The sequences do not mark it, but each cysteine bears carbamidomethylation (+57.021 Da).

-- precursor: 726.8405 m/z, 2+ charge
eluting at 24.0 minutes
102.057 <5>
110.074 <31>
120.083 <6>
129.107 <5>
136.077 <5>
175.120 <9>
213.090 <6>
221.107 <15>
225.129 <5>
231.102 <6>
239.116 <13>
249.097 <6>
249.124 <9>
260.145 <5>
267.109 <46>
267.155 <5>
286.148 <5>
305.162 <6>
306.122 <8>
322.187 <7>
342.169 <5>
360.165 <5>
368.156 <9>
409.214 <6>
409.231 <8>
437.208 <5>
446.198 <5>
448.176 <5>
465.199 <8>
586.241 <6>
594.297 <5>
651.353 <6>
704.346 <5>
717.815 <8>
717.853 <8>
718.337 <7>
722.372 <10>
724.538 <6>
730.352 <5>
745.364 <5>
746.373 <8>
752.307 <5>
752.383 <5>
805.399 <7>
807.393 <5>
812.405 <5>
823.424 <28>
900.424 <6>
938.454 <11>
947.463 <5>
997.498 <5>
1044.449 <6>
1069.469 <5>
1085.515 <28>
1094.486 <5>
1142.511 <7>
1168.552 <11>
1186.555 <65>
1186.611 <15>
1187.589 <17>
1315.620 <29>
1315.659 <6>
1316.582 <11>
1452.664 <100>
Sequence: HETFDTALESFR
Certainty: near certain, 99%
PTMs: none | Elemental formula: C64H93N17O22 | Precursor mass error: -1.1 ppm | Matched intensity: 63% | Bond coverage: 10 of 11 | Neutral mass: 1451.666 Da
Annotation:
mz,ion
110.074,imm. H
120.083,imm. F
175.120,y1
239.116,a2
249.097,b2-H2O
249.124,TF internal
267.109,b2
305.162,y2-NH3
322.187,y2
368.156,b3
409.214,y3
465.199,TFDT internal
651.353,y5
718.337,parent-NH3 2+
722.372,y6
823.424,y7
938.454,y8
1044.449,b9
1085.515,y9
1168.552,y10-H2O
1186.555,y10
1315.620,y11
1452.664,parent

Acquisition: The analysed material came from Taenia hydatigena. Protease: trypsin. These spectra were measured on TripleTOF 5600.